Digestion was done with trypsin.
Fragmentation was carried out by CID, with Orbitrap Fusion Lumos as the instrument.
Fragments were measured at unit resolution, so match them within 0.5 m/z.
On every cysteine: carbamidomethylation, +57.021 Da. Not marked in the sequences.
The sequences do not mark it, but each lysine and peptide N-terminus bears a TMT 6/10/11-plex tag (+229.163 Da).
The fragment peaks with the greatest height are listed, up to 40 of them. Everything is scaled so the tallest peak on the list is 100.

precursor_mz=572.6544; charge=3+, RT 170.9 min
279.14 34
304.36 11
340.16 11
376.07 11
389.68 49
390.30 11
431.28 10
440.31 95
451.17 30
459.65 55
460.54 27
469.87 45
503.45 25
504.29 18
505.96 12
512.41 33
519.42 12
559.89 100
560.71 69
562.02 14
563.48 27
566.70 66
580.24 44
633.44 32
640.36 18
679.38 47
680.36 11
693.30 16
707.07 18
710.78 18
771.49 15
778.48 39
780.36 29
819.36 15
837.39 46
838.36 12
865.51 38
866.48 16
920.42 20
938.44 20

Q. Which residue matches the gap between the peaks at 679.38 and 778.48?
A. The residue mass of valine (V) is 99.07, which matches the gap of 99.10.

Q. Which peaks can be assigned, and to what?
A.
451.17,y3+ +FER
580.24,y4+ +E
693.30,y5+ +L
780.36,y6+ +S
837.39,y7+ +G
938.44,y8+ +T
469.87,y8++
519.42,y9++ +V
679.38,b5+
778.48,b6+ +V
440.31,b7++ +T
512.41,b9++ +GS
633.44,b11++ +LE
707.07,b12++ +F
771.49,b13++ +E
819.36,y7-H2O+
920.42,y8-H2O+
431.28,b7-H2O++
503.45,b9-H2O++
559.89,b10-H2O++
566.70,p-H2O+++
680.36,b5+ 13C
838.36,y7+ 13C

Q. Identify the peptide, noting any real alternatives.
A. IAPPAVTGSLEFER, 99%

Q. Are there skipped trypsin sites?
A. No missed cleavages.

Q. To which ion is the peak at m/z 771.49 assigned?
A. Identity of m/z 771.49: b13++ - the first 13 residues (IAPPAVTGSLEFE), charge 2+.